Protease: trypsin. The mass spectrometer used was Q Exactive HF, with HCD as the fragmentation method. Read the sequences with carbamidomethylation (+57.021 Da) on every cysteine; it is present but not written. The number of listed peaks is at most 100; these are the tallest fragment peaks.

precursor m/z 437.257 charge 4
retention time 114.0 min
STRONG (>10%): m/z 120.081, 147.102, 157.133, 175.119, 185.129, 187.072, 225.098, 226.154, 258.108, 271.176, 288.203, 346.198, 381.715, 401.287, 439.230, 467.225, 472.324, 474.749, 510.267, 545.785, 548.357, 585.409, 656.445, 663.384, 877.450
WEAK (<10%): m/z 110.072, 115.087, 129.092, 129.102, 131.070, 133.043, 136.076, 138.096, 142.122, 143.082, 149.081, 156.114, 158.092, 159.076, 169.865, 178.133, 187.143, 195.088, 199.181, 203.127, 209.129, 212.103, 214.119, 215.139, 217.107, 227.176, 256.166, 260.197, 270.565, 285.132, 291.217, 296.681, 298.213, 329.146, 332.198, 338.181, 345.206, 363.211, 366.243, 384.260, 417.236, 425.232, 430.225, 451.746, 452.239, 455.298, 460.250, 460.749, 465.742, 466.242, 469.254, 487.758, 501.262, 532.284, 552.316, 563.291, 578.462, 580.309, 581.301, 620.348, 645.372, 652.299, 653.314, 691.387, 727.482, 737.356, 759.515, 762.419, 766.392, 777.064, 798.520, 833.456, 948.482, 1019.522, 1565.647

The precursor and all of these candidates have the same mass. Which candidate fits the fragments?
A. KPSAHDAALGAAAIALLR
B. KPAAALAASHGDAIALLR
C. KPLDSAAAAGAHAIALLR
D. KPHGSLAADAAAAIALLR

Choose D, KPHGSLAADAAAAIALLR.

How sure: 0.99
Explained peaks:
110.072: Imm-H
115.087: int. AA-CO
143.082: int. AA
157.133: int. LA-CO
158.092: y1-NH3
159.076: int. AD-CO
175.119: y1
185.129: int. LA
187.072: int. AD
195.088: int. HG
199.181: int. LL-CO
209.129: b2-NH3
214.119: int. AAA
226.154: b2
227.176: int. LL
256.166: int. LAA
258.108: int. AAD
271.176: y2-NH3
288.203: y2
298.213: int. IAL
329.146: int. AADA
345.206: b3-H2O
346.198: b7^2
363.211: b3
381.715: b8^2
384.260: y3-NH3
401.287: y3
430.225: b9-H2O^2
439.230: b9^2
455.298: y4-NH3
465.742: b10-H2O^2
472.324: y4
474.749: b10^2
501.262: b11-H2O^2
510.267: b11^2
545.785: b12^2
563.291: int. PHGSLA
581.301: b13^2
585.409: y5
620.348: b6
656.445: y6
691.387: b7
727.482: y7
762.419: b8
798.520: y8
877.450: b9
948.482: b10
1019.522: b11